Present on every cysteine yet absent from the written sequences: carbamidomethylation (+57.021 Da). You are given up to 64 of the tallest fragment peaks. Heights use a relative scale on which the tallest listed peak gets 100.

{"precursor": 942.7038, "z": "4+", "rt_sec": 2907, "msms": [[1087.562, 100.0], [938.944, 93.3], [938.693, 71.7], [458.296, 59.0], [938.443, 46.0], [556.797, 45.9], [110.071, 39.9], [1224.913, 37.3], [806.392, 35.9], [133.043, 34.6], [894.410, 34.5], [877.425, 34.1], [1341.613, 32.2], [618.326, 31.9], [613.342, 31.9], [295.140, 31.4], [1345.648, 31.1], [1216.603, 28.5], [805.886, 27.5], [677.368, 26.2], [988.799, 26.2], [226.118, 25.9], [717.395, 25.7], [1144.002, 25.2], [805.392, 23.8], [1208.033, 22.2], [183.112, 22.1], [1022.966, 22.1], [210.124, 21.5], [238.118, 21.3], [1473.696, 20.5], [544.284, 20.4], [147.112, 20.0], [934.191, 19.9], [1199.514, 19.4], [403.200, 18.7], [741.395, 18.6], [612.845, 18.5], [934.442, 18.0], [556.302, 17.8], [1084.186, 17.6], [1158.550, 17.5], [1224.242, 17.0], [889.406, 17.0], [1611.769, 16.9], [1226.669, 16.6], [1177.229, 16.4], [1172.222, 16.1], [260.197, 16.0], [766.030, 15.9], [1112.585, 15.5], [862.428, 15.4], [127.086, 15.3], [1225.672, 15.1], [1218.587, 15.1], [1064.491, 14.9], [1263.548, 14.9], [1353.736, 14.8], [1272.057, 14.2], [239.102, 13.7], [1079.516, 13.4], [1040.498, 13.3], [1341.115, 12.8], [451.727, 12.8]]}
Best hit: PQSPQ[Ammonia-loss]QRPPLLQQCCNELHQEEPLCVCPTLK [35%]; alternatively PQSPQQ[Ammonia-loss]RPPLLQQCCNELHQEEPLCVCPTLK [35%]
Localization is not certain.
Measured neutral mass: 3766.786 Da
Assigned peaks for the first candidate: 110.07 Imm-H | 133.04 Imm-C(cam) | 147.11 y1 | 226.12 b2 | 260.20 y2 | 295.14 b3-H2O | 403.20 b7++ | 451.73 b8++ | 458.30 y4 | 544.28 y9++ | 556.80 b10++ | 613.34 b11++ | 618.33 y5 | 677.37 b12++ | 717.40 y6 | 741.40 b13++ | 805.39 b7 | 805.89 y13++ | 806.39 y13++ M+1 | 862.43 y14++ | 877.43 y7 | 894.41 b22+++ | 938.44 parent-NH3++++ | 938.69 parent-NH3++++ M+1 | 938.94 parent-NH3++++ M+2 | 1022.97 b17++ | 1040.50 y25+++ | 1079.52 b18++ | 1087.56 y9 | 1112.59 b10 | 1144.00 y18++ | 1199.51 y19-NH3++ | 1208.03 y19++ | 1216.60 y10 | 1224.24 y30+++ | 1225.67 b11 | 1226.67 b11 M+1 | 1263.55 y20-NH3++ | 1272.06 y20++ | 1341.12 b22++ | 1341.61 b22++ M+1 | 1345.65 y11 | 1353.74 b12 | 1473.70 y12

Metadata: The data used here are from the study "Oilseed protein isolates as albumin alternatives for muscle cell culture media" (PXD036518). The sample: organism: Brassica napus; material: rapeseed protein isolate; extract: alkaline extraction, acid precipitation, soluble at pH 7.2, ultrafiltration 3 kDa. Cleavage enzyme: trypsin. MS instrument: Orbitrap Exploris 480 | fragmentation: HCD.